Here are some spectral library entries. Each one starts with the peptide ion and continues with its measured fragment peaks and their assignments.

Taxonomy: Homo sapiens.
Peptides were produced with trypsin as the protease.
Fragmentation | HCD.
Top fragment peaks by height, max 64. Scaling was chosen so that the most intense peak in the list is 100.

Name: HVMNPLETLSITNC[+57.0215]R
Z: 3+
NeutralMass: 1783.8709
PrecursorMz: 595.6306
mass_to_charge: [127.0864, 129.1023, 147.1123, 155.0810, 169.1327, 173.1280, 175.1186, 183.1123, 183.1489, 187.1433, 197.1276, 201.1230, 203.1019, 209.1388, 211.1798, 213.0865, 215.1380, 217.1328, 229.1176, 237.1343, 267.1152, 274.1543, 276.1390, 290.1384, 295.1106, 302.1482, 332.6823, 335.1472, 343.2324, 346.6797, 350.1621, 368.1725, 373.2188, 401.2155, 449.1900, 452.7194, 457.2762, 461.7252, 482.2168, 501.3158, 550.2387, 570.3619, 663.3196, 669.4274, 687.3910, 692.3506, 750.3537, 776.4643, 788.4377, 821.3975, 832.4879, 863.4382, 887.5084, 904.4291, 922.4480, 954.4221, 963.5275, 964.4894, 997.5396, 1034.5763, 1035.5668, 1075.5232, 1078.5597, 1093.5262]
h: [23, 6, 6, 33, 10, 6, 13, 7, 5, 10, 10, 9, 6, 7, 6, 6, 6, 7, 14, 11, 6, 9, 6, 30, 6, 35, 11, 6, 11, 13, 6, 5, 16, 7, 13, 7, 7, 7, 100, 10, 46, 10, 25, 21, 33, 19, 99, 6, 84, 22, 19, 12, 35, 22, 15, 8, 10, 19, 8, 20, 12, 6, 9, 16]
ion: [null, null, null, null, null, "int LS-28", "y1", "int LS-18", null, "int TL-28", "int TL-18", "int LS", null, "a2", null, null, "int TL", null, null, "b2", null, null, null, "b5^2+", null, null, null, "y2", null, "b6^2+", "b3-18", "b3", null, null, "y3", "b8-18^2+", null, "b8^2+", "b4", null, "y4", null, "y5", null, null, "b6", "y6", null, null, "b7", null, "y7", null, "b8-18", "b8", null, null, "y8", null, null, null, "y9-18", null, "y9"]
Confidence: very high